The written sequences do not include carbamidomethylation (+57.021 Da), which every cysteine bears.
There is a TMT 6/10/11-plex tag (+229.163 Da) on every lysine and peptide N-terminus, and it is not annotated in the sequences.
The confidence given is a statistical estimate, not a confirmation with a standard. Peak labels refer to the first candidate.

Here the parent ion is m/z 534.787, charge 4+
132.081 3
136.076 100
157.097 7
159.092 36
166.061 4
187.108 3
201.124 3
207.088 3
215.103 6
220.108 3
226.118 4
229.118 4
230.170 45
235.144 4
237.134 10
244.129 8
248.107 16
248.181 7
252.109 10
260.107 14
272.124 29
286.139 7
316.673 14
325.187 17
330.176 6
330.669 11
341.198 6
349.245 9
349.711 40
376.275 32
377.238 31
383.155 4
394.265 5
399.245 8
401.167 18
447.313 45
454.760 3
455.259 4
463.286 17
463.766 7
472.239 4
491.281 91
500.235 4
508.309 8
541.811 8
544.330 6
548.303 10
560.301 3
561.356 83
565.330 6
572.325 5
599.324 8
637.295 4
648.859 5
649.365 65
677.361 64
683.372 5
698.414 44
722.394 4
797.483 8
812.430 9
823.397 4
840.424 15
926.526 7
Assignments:
376.275: y1
447.313: y2
561.356: y3
698.414: y4
349.711: y4^2
797.483: y5
399.245: y5^2
926.526: y6
463.766: y6^2
541.811: y8^2
599.324: y9^2
648.859: y10^2
377.238: b1
491.281: b2
677.361: b3
840.424: b4
544.330: y3-NH3
341.198: y4-NH3^2
454.760: y6-H2O^2
823.397: b4-NH3
349.245: a1
463.286: a2
649.365: a3
812.430: a4
157.097: int(GV)
187.108: int(VD-CO)
201.124: int(VE-CO)
215.103: int(VD)
229.118: int(VE)
237.134: int(VH)
252.109: int(HN)
272.124: int(VDG)
286.139: int(GVE)
401.167: int(DGVE)
136.076: imm(Y)
159.092: imm(W)
230.170: whole tag
Shortlist: {"FNWYVDGVEVHNAK": "99%"}
Modifications: only the fixed ones | Monoisotopic mass: 2135.1206 Da | Intensity explained: 83% | Bond coverage: 12 of 13 | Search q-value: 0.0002 | Observed mass: 2135.119 Da | Order not shown by the fragments: G7-V8

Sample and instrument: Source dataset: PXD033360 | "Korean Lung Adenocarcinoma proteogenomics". Species sampled: Homo sapiens. Sample conditions: material: lung tissue; clinical group: never-smoker lung adenocarcinoma without EGFR or ALK alteration; extract: tryptic peptides, high-pH reversed-phase fraction, global proteome; fraction: 1. Proteins were digested with trypsin. Mass spectrometer: Q Exactive. Fragmentation method: HCD.